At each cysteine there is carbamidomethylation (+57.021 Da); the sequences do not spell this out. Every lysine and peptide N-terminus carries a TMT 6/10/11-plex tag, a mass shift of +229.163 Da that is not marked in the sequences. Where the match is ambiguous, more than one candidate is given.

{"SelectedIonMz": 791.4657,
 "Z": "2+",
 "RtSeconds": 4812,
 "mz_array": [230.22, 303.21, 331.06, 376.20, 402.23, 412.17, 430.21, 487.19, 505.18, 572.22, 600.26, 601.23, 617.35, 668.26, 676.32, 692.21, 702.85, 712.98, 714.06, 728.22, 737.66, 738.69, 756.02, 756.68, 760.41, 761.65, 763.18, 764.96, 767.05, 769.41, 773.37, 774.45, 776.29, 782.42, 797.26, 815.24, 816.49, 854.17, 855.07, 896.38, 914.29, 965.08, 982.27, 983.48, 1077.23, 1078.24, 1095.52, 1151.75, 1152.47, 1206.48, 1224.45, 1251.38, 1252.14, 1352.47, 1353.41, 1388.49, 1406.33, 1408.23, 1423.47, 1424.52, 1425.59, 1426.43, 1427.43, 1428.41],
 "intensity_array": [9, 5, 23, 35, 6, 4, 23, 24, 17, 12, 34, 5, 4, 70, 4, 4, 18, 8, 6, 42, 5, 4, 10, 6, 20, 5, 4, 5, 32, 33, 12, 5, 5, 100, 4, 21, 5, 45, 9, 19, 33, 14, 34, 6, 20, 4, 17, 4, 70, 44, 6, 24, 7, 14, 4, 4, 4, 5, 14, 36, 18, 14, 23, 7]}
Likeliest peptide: TVGLQSVYEK [99%]
Precursor mass error: -0.7 ppm
Source protein: Protocadherin-8 (Pcdh8, Q7TSK3)
Location: 1010-1019
Observed mass: 1580.917 Da
Order taken from the database: none
Peak assignments: 376.20 -> y1, 505.18 -> y2, 668.26 -> y3, 767.05 -> y4, 854.17 -> y5, 982.27 -> y6, 1095.52 -> y7, 1152.47 -> y8, 1251.38 -> y9, 331.06 -> b1, 430.21 -> b2, 487.19 -> b3, 600.26 -> b4, 728.22 -> b5, 815.24 -> b6, 914.29 -> b7, 1206.48 -> b9, 617.35 -> y9-H2O²⁺, 412.17 -> b2-H2O, 797.26 -> b6-H2O, 896.38 -> b7-H2O, 303.21 -> a1, 402.23 -> a2, 572.22 -> a4, 782.42 -> p-H2O²⁺, 601.23 -> b4 isotope, 855.07 -> y5 isotope

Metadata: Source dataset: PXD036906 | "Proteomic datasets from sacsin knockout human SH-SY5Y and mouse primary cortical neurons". This one is from Mus musculus. Digest: trypsin. Fragmentation type: CID. Fragment masses are of low resolution, good to about 0.5 m/z.